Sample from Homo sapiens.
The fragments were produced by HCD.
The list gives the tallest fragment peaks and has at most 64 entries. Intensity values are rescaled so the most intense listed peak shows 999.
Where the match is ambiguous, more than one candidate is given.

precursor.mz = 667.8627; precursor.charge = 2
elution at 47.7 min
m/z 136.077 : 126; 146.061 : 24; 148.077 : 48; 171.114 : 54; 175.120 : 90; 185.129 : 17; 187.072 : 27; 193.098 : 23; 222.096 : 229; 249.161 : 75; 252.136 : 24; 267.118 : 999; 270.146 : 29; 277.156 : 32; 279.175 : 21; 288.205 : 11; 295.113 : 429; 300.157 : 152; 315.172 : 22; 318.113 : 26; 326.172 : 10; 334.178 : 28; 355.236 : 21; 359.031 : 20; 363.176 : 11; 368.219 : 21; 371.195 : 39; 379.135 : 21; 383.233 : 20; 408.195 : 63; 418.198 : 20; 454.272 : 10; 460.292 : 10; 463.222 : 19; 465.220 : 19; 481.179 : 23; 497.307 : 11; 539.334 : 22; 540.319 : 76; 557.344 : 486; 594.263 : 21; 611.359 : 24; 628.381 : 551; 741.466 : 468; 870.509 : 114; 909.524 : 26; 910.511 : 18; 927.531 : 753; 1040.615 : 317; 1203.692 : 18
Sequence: MYIGEIAPTALR (0.99)
Elemental formula: C60H99N15O17S | Calculated mass: 1333.7064 Da | Error: +3.3 ppm | Explained intensity: 90% | Source protein: Solute carrier family 2, facilitated glucose transporter member 2 (SLC2A2, P11168) | Protein positions: 174-185 | Taxon: Homo sapiens | Order not shown by the fragments: M1-Y2, T9-A10
Ions assigned:
ion	m/z
a2	267.118
y9	927.531
y6	628.381
y5	557.344
y7	741.466
b2	295.113
y10	1040.615
int IGE	300.157
immonium Y	136.077
y8	870.509
y1	175.120
y5-NH3	540.319
int YI-CO	249.161
b3	408.195
int IG	171.114
int GEIA	371.195
int YI	277.156
int APT	270.146
int YIG	334.178
int GE	187.072
y9-H2O	909.524
int APT-H2O	252.136
y6-NH3	611.359
y5-H2O	539.334
b5	594.263
int IAPT	383.233
int YIGE	463.222
b4	465.220
y9-NH3	910.511
int IA	185.129
y2	288.205
y4	460.292